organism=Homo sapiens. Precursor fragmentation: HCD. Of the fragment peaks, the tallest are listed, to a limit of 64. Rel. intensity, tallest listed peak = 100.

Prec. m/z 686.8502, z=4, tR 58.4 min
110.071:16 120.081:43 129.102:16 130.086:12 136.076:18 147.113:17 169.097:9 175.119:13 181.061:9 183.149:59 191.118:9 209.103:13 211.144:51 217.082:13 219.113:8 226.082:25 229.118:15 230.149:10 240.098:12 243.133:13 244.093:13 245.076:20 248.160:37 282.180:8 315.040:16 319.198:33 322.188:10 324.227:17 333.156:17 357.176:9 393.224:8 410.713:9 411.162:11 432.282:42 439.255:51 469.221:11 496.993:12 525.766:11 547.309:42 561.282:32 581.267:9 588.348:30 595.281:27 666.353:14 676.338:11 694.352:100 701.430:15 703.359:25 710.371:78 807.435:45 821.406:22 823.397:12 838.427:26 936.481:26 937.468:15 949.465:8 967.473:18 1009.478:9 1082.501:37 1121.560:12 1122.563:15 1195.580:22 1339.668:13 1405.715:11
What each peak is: 147.11 y1 +K; 248.16 y2 +T; 319.20 y3 +A; 432.28 y4 +L; 547.31 y5 +D; 710.37 y6 +Y; 838.43 y7 +Q; 967.47 y8 +E; 1082.50 y9 +D; 1195.58 y10 +L; 1405.72 y12 +PL; 703.36 y12^2; 322.19 b3 +LAH; 393.22 b4 +A; 595.28 b6 +SD; 694.35 b7 +V; 807.44 b8 +L; 936.48 b9 +E; 525.77 b10^2 +N; 1121.56 b11 +A; 561.28 b11^2; 1339.67 b13 +FA; 129.10 y1-18; 130.09 y1-17; 230.15 y2-18; 821.41 y7-17; 410.71 y7-18^2; 949.47 y8-18; 676.34 b7-18; 666.35 a7; 169.10 int AP; 183.15 int PL-28; 191.12 int AF-28; 209.10 int AH; 211.14 int PL; 217.08 int DE-28; 219.11 int AF; 226.08 int EN-18; 229.12 int LD; 243.13 int LE; 244.09 int EN; 245.08 int DE; 282.18 int APL; 324.23 int PLL; 333.16 int NAF; 357.18 int LEN; 411.16 int HASD; 439.26 int PLLD; 110.07 immonium H; 120.08 immonium F; 136.08 immonium Y; 1122.56 b11 M+1
Proposed peptides:
* LAHASDVLENAFAPLLDEQYDLATK: very strong
Molecular formula: C123H190N30O41; Theoretical neutral mass: 2743.3705 Da; Share of listed intensity explained: 88%; Protein match: Golgi phosphoprotein 3 (GOLPH3, Q9H4A6); Protein's organism: Homo sapiens; Measured neutral mass: 2743.372 Da